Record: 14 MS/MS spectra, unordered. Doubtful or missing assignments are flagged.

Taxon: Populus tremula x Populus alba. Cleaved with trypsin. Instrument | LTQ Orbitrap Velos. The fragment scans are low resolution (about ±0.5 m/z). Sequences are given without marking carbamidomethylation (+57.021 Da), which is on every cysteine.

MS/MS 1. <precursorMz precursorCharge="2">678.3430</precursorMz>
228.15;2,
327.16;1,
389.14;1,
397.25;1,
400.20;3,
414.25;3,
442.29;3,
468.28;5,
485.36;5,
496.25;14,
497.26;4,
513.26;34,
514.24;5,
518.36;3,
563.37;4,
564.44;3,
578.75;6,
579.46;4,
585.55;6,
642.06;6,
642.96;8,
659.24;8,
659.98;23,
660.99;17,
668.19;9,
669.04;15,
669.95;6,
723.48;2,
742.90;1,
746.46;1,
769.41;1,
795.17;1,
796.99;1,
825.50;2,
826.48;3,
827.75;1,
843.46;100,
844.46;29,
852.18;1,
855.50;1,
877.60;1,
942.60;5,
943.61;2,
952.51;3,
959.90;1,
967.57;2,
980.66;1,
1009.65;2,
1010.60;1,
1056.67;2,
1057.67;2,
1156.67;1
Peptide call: ADLNVPLDENQK (99%)
Annotated peaks: 414.25 b4, 485.36 a5, 496.25 b5-NH3, 497.26 b5-NH3 13C, 513.26 b5, 514.24 b5 13C, 518.36 y4, 585.55 y10^2, 642.96 y11^2, 669.04 p-H2O^2, 826.48 y7-NH3, 843.46 y7, 844.46 y7 13C, 942.60 y8, 943.61 y8 13C, 1056.67 y9, 1057.67 y9 13C

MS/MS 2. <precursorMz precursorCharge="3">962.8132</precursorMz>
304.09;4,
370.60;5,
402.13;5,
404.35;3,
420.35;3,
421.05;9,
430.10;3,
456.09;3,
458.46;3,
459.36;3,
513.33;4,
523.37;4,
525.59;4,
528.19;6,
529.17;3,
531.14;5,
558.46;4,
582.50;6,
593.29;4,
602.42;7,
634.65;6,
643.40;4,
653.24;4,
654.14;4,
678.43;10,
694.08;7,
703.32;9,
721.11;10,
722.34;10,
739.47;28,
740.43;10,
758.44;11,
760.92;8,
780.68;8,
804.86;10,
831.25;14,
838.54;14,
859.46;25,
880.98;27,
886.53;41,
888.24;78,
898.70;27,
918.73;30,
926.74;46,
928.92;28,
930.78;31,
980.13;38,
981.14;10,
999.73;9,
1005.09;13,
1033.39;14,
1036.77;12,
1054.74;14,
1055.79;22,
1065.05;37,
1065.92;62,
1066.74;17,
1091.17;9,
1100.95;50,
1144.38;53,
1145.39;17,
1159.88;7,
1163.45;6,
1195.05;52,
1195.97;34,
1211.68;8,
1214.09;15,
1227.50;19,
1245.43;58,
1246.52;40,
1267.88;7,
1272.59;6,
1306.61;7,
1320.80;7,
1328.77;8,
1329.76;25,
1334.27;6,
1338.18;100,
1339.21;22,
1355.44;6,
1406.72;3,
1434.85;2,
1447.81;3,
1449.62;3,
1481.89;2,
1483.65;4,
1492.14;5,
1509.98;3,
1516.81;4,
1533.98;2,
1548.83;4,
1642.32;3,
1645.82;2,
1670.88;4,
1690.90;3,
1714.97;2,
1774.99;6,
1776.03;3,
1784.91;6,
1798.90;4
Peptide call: LVGQTTSAGIAIGSEM[Oxidation]SGGVSEVHAENLR (99%)
Annotated peaks: 402.13 y3, 513.33 y4-H2O, 531.14 y4, 602.42 y5, 722.34 y6-NH3, 739.47 y6, 758.44 b8, 838.54 y7, 859.46 y16^2, 888.24 y17^2, 980.13 y19^2, 999.73 b11, 1036.77 y20^2, 1054.74 y9, 1065.05 y21^2, 1065.92 b23-H2O^2, 1100.95 y22^2, 1144.38 y23^2, 1195.05 y24^2, 1245.43 y25^2, 1483.65 y14-H2O, 1774.99 y17, 1776.03 y17 13C

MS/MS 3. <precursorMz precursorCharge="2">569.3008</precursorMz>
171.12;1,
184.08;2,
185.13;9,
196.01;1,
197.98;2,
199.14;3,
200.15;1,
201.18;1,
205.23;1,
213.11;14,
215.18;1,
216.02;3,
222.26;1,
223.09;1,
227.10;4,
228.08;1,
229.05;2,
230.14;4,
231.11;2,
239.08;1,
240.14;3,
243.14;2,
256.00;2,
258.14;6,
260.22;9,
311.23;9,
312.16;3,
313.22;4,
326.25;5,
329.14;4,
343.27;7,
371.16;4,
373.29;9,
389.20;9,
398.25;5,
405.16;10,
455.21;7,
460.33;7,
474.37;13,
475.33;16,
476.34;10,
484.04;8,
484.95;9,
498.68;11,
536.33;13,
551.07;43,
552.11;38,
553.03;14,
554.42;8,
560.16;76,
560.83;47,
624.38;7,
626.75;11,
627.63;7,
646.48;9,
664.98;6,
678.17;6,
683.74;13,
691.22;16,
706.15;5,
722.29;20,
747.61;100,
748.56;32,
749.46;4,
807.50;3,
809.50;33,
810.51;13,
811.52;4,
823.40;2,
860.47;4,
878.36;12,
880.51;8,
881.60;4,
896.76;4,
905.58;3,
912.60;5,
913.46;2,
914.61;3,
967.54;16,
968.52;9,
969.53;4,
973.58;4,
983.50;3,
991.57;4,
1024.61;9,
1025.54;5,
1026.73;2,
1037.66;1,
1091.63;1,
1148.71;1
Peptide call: LGSASWFELK (99%)
Protein: Glycoside hydrolase family 28 family protein (D5086_0000261560, A0A4U5NN75); Position in protein: 278-287
Annotated peaks: 171.12 b2, 230.14 a3, 240.14 b3-H2O, 243.14 y2-NH3, 258.14 b3, 260.22 y2, 311.23 b4-H2O, 329.14 b4, 371.16 y3-H2O, 389.20 y3, 398.25 b5-H2O, 405.16 y6^2, 475.33 y8-H2O^2, 536.33 y4, 560.16 p-H2O^2, 722.29 y5, 809.50 y6, 810.51 y6 13C, 860.47 b8-H2O, 878.36 b8, 880.51 y7, 881.60 y7 13C, 967.54 y8, 968.52 y8 13C, 973.58 b9-H2O, 991.57 b9, 1024.61 y9, 1025.54 y9 13C

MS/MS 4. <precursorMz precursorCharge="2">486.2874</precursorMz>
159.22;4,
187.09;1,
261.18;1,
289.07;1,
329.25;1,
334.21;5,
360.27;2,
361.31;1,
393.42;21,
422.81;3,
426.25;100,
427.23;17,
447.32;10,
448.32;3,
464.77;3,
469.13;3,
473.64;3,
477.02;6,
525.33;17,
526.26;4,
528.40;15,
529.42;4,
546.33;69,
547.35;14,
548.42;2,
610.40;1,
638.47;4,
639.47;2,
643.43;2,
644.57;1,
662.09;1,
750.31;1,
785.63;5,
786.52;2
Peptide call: SVFLVPPGR (99%)
Annotated peaks: 159.22 a2, 329.25 y3, 334.21 b3, 393.42 y7^2, 426.25 y4, 427.23 y4 13C, 447.32 b4, 448.32 b4 13C, 525.33 y5, 526.26 y5 13C, 528.40 b5-H2O, 529.42 b5-H2O 13C, 546.33 b5, 547.35 b5 13C, 638.47 y6, 639.47 y6 13C, 643.43 b6, 785.63 y7, 786.52 y7 13C

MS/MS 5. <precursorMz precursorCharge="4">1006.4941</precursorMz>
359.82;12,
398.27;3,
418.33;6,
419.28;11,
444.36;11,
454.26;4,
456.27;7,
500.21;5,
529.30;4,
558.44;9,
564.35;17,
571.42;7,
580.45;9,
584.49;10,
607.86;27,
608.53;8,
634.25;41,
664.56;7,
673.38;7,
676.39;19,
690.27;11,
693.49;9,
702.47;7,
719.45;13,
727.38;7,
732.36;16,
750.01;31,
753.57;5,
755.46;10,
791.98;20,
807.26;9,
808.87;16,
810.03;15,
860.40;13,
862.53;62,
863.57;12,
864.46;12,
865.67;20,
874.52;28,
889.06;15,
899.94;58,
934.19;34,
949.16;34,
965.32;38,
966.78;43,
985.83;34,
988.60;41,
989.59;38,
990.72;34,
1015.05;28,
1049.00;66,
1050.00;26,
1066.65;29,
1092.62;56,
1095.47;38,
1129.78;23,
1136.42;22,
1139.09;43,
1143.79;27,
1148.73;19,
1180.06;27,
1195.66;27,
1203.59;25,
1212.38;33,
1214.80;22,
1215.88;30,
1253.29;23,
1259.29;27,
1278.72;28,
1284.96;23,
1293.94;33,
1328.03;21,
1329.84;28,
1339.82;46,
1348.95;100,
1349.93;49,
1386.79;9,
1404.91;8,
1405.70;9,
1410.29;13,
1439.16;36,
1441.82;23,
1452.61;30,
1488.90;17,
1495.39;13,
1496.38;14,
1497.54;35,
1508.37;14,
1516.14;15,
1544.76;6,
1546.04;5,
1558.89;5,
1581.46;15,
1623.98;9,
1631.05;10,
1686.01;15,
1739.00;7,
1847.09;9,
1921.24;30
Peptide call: LTCISPTSAVIALGSEM[Oxidation]SGGIEDVRAEDITAIDSESGVR (90%)
Annotated peaks: 418.33 y4, 529.30 y5-H2O, 634.25 y6, 664.56 b13^2, 755.46 b7-H2O, 860.40 b8, 862.53 y8, 863.57 y8 13C, 1066.65 y20^2, 1095.47 y21^2, 1143.79 b11, 1212.38 y23^2, 1214.80 b12, 1348.95 y26^2, 1439.16 b28^2, 1495.39 b29^2, 1497.54 y29^2, 1546.04 b30^2, 1581.46 b31^2, 1739.00 b34^2, 1847.09 b36^2

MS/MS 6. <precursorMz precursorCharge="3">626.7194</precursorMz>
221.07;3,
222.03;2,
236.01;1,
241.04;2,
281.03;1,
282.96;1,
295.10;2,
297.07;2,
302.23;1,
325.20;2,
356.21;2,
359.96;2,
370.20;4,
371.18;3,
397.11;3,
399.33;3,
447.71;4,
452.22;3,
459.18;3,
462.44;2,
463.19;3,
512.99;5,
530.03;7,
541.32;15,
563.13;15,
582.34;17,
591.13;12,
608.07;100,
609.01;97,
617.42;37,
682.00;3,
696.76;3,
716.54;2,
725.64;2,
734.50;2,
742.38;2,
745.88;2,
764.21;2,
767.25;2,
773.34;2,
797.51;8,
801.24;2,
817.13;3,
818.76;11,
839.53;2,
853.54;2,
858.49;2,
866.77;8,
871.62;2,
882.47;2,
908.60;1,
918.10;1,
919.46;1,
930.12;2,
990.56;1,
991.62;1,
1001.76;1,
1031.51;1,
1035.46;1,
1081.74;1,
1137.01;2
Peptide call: RIESVVLPLELLQQLK (90%)
Annotated peaks: 370.20 y3-H2O, 447.71 b8^2, 541.32 y9^2, 682.00 b12^2, 797.51 b7, 853.54 y7-H2O, 866.77 b15^2

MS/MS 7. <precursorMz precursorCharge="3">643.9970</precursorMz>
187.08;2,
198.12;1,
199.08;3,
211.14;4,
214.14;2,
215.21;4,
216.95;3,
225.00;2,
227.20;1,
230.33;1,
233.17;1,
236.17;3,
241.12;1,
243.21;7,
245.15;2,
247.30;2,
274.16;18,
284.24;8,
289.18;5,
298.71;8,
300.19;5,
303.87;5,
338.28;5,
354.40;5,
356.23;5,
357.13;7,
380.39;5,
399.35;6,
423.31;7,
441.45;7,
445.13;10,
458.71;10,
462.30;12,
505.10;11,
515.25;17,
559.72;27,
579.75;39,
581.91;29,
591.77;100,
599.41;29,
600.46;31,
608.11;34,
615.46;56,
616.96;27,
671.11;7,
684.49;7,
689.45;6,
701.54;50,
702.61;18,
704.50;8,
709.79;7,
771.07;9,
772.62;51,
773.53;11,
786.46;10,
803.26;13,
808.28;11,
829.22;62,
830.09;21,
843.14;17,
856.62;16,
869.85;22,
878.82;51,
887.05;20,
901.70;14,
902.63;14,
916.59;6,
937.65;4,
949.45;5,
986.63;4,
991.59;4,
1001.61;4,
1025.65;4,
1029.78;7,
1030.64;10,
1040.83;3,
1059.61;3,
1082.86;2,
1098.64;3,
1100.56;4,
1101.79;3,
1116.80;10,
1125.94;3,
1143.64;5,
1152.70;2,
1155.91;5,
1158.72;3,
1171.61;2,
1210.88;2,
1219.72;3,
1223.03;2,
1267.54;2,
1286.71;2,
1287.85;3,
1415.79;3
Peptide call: SEKEIEEALEAGEQLVR (99%)
Annotated peaks: 274.16 y2, 423.31 b7^2, 458.71 b8^2, 515.25 b9^2 or y4, 579.75 b10^2, 608.11 y11^2, 615.46 b11^2, 684.49 y6-NH3, 701.54 y6, 702.61 y6 13C, 772.62 y7 or b14^2, 829.22 b15^2, 878.82 b16^2, 901.70 y8, 916.59 b8, 1029.78 b9, 1158.72 b10, 1286.71 b12, 1415.79 b13

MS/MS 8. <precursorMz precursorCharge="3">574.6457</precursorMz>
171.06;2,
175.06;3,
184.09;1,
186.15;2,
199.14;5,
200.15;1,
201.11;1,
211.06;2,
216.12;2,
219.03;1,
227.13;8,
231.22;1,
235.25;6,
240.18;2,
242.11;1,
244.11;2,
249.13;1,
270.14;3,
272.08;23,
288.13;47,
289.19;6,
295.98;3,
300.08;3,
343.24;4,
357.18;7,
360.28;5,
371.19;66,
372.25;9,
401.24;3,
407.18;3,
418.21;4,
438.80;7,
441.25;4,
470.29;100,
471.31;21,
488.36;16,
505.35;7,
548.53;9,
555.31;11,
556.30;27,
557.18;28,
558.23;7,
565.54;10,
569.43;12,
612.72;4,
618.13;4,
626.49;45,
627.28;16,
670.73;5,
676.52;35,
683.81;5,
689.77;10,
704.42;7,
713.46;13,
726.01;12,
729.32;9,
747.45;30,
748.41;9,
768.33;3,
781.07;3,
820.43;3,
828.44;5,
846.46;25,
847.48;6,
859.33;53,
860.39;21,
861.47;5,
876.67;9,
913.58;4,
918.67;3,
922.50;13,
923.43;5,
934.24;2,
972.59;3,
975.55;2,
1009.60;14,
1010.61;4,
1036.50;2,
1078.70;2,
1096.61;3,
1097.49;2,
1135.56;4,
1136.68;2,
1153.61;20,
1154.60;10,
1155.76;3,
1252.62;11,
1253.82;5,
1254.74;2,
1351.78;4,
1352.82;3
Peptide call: LGEGSFGVVYSGVVVPR (99%)
Annotated peaks: 171.06 b2, 175.06 y1, 186.15 y3^2, 272.08 y2 or a3, 300.08 b3, 357.18 b4, 371.19 y3, 372.25 y3 13C, 438.80 y8^2, 470.29 y4, 471.31 y4 13C, 488.36 y9^2, 505.35 b10^2, 569.43 y5, 626.49 y6, 676.52 b14^2, 713.46 y7, 726.01 b15^2, 729.32 b8-H2O, 747.45 b8, 748.41 b8 13C, 828.44 b9-H2O, 846.46 b9, 847.48 b9 13C, 876.67 y8, 975.55 y9, 1009.60 b10, 1010.61 b10 13C, 1096.61 b11, 1097.49 b11 13C, 1135.56 b12-H2O, 1136.68 b12-H2O 13C, 1153.61 b12, 1154.60 b12 13C, 1252.62 b13, 1253.82 b13 13C, 1351.78 b14, 1352.82 b14 13C

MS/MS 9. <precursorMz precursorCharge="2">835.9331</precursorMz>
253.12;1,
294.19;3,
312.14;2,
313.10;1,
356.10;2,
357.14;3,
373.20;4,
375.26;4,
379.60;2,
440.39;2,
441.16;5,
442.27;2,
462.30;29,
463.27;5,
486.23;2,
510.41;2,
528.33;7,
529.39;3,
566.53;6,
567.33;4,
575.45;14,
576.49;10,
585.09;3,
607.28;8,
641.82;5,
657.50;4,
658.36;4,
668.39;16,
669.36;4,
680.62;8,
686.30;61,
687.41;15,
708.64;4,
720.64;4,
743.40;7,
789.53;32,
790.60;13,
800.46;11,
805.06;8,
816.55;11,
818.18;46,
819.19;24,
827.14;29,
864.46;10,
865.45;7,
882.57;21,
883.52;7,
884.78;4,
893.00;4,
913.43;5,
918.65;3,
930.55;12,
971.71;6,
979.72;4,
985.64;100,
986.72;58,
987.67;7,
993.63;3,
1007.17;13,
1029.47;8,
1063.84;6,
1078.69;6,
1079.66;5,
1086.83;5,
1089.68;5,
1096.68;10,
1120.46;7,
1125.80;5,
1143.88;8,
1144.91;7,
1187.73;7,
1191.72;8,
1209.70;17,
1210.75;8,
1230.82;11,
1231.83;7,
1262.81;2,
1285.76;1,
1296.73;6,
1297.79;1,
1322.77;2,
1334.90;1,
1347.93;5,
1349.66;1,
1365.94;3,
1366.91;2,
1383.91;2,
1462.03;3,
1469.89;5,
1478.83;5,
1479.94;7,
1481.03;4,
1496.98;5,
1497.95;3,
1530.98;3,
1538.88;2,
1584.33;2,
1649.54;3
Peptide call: [Gln->pyro-Glu]-QSIESGTPVDVLSSLR (50%); or [Gln->pyro-Glu]-QSIESGTPVDVISSLR (50%)
Annotated peaks (top candidate): 294.19 b3-H2O, 312.14 b3, 375.26 y3, 441.16 b4, 442.27 b4 13C, 462.30 y4, 463.27 y4 13C, 510.41 b5-H2O, 528.33 b5, 529.39 b5 13C, 575.45 y5, 657.50 y6-NH3, 668.39 b7-H2O, 680.62 y13^2, 686.30 b7, 687.41 b7 13C, 789.53 y7, 790.60 y7 13C, 827.14 p-H2O^2, 864.46 b9-H2O, 882.57 b9, 883.52 b9 13C, 985.64 y9, 986.72 y9 13C, 1078.69 b11-H2O, 1086.83 y10, 1096.68 b11, 1125.80 y11-H2O, 1143.88 y11, 1144.91 y11 13C, 1191.72 b12-H2O, 1209.70 b12, 1210.75 b12 13C, 1230.82 y12, 1231.83 y12 13C, 1296.73 b13, 1297.79 b13 13C, 1478.83 b15-H2O, 1479.94 b15-NH3, 1481.03 b15-NH3 13C, 1496.98 b15, 1497.95 b15 13C

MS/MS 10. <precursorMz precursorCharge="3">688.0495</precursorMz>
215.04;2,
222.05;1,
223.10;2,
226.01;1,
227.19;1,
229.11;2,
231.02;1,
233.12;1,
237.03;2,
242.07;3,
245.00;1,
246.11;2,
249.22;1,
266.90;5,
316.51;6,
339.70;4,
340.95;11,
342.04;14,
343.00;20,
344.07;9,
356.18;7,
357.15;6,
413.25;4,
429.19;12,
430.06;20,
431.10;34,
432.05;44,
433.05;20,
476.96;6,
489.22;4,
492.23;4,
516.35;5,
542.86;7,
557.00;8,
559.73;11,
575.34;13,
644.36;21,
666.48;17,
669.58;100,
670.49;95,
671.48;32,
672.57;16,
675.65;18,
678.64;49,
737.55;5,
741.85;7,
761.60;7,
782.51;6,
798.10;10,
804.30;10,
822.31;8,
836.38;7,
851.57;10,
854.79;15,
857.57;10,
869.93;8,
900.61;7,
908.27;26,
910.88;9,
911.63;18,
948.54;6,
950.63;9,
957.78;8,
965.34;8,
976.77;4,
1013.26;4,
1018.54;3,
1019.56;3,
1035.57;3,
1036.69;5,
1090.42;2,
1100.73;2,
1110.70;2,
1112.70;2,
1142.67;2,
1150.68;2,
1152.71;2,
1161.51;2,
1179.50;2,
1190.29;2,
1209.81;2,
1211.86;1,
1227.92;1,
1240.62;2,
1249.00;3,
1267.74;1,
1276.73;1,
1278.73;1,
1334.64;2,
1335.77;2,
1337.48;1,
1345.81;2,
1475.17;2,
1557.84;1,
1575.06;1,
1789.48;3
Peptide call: [Acetyl]-AQILLHGSLHVTIFEVDK (98%)
Annotated peaks: 242.07 b2, 430.06 y11^3, 432.05 b8^2, 557.00 b10^2, 644.36 y11^2, 798.10 y14^2, 851.57 y7 or b15^2, 854.79 y15^2, 910.88 y16^2, 950.63 y8, 1112.70 b10

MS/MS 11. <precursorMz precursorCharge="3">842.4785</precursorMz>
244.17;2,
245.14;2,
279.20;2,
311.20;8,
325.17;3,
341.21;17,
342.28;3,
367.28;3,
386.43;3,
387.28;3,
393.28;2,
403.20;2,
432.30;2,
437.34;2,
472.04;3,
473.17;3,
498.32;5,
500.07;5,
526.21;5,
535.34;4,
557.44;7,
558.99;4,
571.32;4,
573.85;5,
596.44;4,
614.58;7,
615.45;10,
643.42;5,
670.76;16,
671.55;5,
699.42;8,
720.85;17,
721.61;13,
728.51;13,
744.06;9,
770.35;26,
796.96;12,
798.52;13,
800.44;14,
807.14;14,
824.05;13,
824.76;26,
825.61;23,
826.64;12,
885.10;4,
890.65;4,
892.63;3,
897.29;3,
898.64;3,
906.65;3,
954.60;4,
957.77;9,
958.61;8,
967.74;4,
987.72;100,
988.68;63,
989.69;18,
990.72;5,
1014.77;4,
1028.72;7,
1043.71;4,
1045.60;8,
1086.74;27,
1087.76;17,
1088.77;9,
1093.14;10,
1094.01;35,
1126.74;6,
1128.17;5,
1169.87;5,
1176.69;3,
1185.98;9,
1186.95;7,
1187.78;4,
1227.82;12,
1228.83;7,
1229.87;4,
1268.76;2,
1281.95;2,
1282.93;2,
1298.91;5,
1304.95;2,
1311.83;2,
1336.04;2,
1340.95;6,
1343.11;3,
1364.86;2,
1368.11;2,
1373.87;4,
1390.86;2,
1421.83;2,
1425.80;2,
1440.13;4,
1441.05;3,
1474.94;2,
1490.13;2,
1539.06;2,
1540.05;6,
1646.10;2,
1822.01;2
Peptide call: SAINSLLKDDGILVVPTTAYLPPK (99%)
Annotated peaks: 341.21 y3, 386.43 b4, 472.04 b9^2, 614.58 b12^2, 699.42 b7, 720.85 b14^2, 770.35 b15^2, 890.65 y8, 987.72 y9, 988.68 y9 13C, 1086.74 y10, 1087.76 y10 13C, 1093.14 b21^2, 1185.98 y11, 1186.95 y11 13C, 1227.82 b12, 1228.83 b12 13C, 1298.91 y12, 1340.95 b13, 1539.06 b15

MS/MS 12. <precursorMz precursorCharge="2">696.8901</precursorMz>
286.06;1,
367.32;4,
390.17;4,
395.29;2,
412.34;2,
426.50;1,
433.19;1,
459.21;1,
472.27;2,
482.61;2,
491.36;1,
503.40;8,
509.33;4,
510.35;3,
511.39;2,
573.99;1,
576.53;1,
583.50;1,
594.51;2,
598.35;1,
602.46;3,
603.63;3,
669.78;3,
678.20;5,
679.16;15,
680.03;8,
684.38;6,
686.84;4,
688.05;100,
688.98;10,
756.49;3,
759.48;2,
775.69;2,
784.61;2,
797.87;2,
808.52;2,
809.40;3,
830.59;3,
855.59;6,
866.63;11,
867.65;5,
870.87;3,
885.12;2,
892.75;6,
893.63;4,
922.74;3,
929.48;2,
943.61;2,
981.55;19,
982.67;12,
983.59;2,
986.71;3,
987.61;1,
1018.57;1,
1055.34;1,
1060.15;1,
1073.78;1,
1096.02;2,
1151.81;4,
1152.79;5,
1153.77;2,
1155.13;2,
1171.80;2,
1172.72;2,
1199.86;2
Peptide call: QLGIDYTVISVGK (99%)
Annotated peaks: 390.17 y4, 395.29 b4-NH3, 503.40 y5, 509.33 b5-H2O, 602.46 y6, 688.05 p-H2O^2, 866.63 y8, 867.65 y8 13C, 981.55 y9, 982.67 y9 13C, 986.71 b9-NH3, 987.61 b9-NH3 13C, 1151.81 y11

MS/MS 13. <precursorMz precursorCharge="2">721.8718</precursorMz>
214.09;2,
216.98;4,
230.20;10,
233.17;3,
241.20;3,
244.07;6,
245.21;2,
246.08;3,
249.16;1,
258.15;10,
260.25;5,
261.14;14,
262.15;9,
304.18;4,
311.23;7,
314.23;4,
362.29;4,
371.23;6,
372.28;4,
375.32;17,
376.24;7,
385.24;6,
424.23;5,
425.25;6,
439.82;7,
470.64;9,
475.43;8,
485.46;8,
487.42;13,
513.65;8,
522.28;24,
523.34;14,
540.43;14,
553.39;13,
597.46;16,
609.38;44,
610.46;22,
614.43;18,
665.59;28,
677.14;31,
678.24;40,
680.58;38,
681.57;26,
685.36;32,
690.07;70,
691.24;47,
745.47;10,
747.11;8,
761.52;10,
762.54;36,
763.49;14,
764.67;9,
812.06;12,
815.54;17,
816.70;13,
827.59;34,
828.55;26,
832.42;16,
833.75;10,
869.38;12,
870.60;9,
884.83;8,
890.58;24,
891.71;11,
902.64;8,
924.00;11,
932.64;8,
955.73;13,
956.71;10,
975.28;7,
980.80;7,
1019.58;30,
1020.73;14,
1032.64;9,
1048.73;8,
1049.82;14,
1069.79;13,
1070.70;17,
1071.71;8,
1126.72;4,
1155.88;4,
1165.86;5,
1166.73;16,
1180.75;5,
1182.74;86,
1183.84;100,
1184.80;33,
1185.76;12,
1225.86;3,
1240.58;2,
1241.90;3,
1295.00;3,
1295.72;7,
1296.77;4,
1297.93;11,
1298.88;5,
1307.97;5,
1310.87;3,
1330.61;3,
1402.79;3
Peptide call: IM[Oxidation]YEQFQNLLK (99%)
Annotated peaks: 233.17 a2, 260.25 y2, 261.14 b2, 424.23 b3, 487.42 y4, 553.39 b4, 665.59 y10^2, 745.47 y6-NH3, 762.54 y6, 763.49 y6 13C, 890.58 y7, 891.71 y7 13C, 1019.58 y8, 1020.73 y8 13C, 1070.70 b8, 1071.71 b8 13C, 1166.73 b9-NH3, 1182.74 y9, 1183.84 b9, 1184.80 b9 13C

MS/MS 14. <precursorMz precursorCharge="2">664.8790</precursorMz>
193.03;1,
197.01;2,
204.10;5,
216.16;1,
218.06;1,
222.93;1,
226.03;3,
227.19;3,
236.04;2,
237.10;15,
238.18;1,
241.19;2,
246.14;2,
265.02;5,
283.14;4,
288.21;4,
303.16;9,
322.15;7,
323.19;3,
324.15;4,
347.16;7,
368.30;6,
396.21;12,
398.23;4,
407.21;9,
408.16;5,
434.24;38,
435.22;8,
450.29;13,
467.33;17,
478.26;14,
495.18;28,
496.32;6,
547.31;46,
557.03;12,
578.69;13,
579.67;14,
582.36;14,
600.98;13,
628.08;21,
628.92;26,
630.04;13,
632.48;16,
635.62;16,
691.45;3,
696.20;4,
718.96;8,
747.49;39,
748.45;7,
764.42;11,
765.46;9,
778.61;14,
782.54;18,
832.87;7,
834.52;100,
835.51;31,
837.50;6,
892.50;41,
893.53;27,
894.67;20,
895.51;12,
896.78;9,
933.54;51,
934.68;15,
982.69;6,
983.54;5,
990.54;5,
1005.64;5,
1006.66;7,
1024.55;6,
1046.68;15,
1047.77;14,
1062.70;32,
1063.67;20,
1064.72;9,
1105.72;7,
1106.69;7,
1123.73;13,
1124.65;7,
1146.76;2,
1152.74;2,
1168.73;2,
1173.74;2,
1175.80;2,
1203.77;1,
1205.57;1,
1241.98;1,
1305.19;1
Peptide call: GPQIVSSIISTAR (99%)
Annotated peaks: 246.14 y2, 265.02 b3-H2O, 283.14 b3, 347.16 y3, 368.30 a4, 396.21 b4, 434.24 y4, 435.22 y4 13C, 467.33 a5 or y9^2, 478.26 b5-NH3, 495.18 b5, 496.32 b5 13C, 547.31 y5, 582.36 b6, 747.49 y7, 748.45 y7 13C, 764.42 b8-H2O, 782.54 b8, 834.52 y8, 835.51 y8 13C, 933.54 y9, 934.68 y9 13C, 982.69 b10, 983.54 b10 13C, 1046.68 y10